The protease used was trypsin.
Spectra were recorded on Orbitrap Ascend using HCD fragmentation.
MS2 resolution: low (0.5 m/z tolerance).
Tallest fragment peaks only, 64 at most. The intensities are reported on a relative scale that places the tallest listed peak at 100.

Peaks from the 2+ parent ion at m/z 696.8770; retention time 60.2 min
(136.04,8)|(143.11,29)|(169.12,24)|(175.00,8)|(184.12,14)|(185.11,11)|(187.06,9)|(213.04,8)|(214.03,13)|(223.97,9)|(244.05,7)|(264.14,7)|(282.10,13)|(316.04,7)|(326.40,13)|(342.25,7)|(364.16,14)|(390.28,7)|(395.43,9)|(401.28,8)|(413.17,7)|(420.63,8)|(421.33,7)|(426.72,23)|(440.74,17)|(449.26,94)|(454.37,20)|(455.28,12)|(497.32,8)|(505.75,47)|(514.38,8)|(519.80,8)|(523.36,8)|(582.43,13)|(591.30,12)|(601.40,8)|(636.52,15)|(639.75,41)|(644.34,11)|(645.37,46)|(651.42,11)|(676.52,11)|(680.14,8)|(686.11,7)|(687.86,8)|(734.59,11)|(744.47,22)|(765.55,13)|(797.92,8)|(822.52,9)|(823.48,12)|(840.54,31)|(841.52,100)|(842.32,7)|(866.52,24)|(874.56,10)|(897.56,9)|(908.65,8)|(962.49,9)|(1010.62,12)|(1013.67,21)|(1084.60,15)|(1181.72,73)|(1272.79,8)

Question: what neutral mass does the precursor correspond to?
1391.739 Da, where the mass equals 2 times (m/z − 1.00728).

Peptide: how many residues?
12 residues in total.

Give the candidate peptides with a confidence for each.
NPPAFTELQLPR[Label:13C(6)15N(4)] (0.99)

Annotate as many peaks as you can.
y2 (282.10) | y3 (395.43) | y4 (523.36) | y5 (636.52) | y6 (765.55) | y7 (866.52) | y8 (1013.67) | y9 (1084.60) | y10 (1181.72) | y10++ (591.30) | y11++ (639.75) | y2-H2O (264.14) | a2 (184.12) | precursor-H2O++ (687.86)

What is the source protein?
2',5'-phosphodiesterase 12 (PDE12, Q6L8Q7), residues 160 to 171.

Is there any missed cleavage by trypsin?
None.

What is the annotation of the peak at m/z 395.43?
That's y3 at m/z 395.43, in other words the last 3 residues (LPR), charge 1+.

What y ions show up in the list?
y2, y3, y4, y5, y6, y7, y8, y9, y10 and y11.